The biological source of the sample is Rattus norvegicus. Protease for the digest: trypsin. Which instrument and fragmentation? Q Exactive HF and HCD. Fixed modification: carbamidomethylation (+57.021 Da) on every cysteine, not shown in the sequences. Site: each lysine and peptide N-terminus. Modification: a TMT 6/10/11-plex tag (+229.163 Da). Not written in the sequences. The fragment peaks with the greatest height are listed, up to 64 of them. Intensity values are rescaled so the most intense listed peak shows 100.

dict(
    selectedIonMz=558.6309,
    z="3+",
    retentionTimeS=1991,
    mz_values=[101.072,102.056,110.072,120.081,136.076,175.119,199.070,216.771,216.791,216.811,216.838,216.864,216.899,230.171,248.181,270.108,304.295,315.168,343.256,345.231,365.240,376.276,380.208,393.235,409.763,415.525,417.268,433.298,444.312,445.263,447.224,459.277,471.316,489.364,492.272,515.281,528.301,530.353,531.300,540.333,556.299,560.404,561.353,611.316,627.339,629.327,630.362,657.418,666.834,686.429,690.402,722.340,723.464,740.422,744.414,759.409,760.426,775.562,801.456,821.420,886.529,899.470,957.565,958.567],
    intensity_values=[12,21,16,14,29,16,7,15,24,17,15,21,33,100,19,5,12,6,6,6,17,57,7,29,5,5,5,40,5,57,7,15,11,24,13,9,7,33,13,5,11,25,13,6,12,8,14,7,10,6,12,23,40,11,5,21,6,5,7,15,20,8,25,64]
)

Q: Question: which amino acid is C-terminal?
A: It is lysine (K).

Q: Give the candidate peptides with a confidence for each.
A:
1. GCFQVYEQGK	99%

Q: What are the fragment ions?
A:
101.07 immonium Q
102.06 immonium E
120.08 immonium F
136.08 immonium Y
230.17 cleaved tag
376.28 y1
433.30 y2
447.22 b2
561.35 y3
690.40 y4
821.42 b5

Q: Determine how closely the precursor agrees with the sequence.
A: The calculated value is m/z 558.6289, and the resulting error is +3.6 ppm.

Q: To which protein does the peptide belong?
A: Activin receptor type-1 (Acvr1, P80201), residues 69 to 78.